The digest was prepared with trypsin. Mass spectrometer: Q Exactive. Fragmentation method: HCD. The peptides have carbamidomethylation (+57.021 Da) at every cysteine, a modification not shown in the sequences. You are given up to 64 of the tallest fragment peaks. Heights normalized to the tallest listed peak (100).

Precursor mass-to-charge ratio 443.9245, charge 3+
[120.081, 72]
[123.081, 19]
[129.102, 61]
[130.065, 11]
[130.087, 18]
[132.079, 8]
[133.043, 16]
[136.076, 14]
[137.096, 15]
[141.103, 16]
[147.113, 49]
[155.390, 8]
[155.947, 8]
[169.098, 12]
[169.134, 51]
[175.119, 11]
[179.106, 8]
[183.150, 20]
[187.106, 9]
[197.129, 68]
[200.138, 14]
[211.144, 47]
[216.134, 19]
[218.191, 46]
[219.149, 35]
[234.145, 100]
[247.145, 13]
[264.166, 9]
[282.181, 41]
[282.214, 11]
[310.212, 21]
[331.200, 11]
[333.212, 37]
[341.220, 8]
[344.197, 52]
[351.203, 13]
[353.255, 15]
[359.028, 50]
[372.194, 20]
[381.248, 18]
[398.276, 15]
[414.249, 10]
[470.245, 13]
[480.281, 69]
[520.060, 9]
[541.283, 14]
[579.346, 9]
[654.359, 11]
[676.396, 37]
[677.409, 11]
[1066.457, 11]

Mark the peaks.
m/z 147.11: y1 +K
m/z 234.15: y2 +S
m/z 333.21: y3 +V
m/z 480.28: y4 +F
m/z 579.35: y5 +V
m/z 676.40: y6 +P
m/z 169.10: b2 +AP
m/z 282.18: b3 +L
m/z 381.25: b4 +V
m/z 541.28: b5 +C
m/z 654.36: b6 +L
m/z 129.10: y1-H2O
m/z 130.09: y1-NH3
m/z 216.13: y2-H2O
m/z 264.17: b3-H2O
m/z 141.10: a2
m/z 353.26: a4
m/z 169.13: internal PV-CO
m/z 183.15: internal PL-CO
m/z 187.11: internal VS
m/z 197.13: internal PV
m/z 211.14: internal PL
m/z 219.15: internal VF-CO
m/z 247.15: internal VF
m/z 310.21: internal PLV
m/z 344.20: internal PVF
m/z 470.25: internal PLVC
m/z 120.08: imm(F)
m/z 133.04: imm(C(cam))

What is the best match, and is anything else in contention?
APLVCLPVFVSK
Assignment confidence: high

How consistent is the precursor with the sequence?
Theory gives m/z 443.9248; the error is then -0.7 ppm.

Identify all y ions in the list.
y1, y2, y3, y4, y5 and y6.